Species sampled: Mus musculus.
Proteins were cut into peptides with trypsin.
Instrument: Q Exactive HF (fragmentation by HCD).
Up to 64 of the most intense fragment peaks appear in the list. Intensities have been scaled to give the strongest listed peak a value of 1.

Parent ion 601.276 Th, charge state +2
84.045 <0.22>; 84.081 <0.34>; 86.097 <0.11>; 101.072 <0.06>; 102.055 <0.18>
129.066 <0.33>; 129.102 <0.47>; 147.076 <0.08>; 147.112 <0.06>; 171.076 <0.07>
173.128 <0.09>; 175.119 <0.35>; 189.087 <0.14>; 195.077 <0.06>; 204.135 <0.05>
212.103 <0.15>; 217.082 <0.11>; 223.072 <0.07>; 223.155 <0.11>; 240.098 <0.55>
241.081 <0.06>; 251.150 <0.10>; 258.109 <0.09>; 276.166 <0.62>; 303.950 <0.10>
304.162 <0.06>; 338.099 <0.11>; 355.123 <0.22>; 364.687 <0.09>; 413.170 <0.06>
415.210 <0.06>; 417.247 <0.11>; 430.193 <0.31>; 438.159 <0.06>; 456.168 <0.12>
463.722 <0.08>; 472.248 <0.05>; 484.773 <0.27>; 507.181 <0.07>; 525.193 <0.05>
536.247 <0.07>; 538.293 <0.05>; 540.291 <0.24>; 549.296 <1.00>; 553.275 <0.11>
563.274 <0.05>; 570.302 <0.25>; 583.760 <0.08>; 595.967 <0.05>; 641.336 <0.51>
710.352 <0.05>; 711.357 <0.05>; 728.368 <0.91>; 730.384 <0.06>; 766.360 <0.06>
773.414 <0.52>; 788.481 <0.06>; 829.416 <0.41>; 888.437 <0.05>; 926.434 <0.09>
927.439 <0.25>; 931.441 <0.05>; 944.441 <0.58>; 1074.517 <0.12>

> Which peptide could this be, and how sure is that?
#1 EQDTSAH[Oxidation]LER 0.90

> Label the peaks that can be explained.
m/z 84.045: immonium E-18
m/z 86.097: immonium L/I
m/z 101.072: immonium Q
m/z 102.055: a1
m/z 171.076: int. TS-18
m/z 175.119: y1
m/z 189.087: int. TS
m/z 217.082: int. DT
m/z 240.098: b2-18
m/z 241.081: b2-17
m/z 258.109: b2
m/z 304.162: y2
m/z 355.123: b3-18
m/z 364.687: y6^2+
m/z 415.210: y7^2+
m/z 417.247: y3
m/z 456.168: b4-18
m/z 463.722: y8-18^2+
m/z 553.275: y4-17
m/z 570.302: y4
m/z 641.336: y5
m/z 710.352: y6-18
m/z 728.368: y6
m/z 829.416: y7
m/z 926.434: y8-18
m/z 944.441: y8

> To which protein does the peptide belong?
Myosin-2 (Myh2, G3UW82), residues 1779 to 1788 (not unique: other genes encoding it, 8).

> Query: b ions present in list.
b2.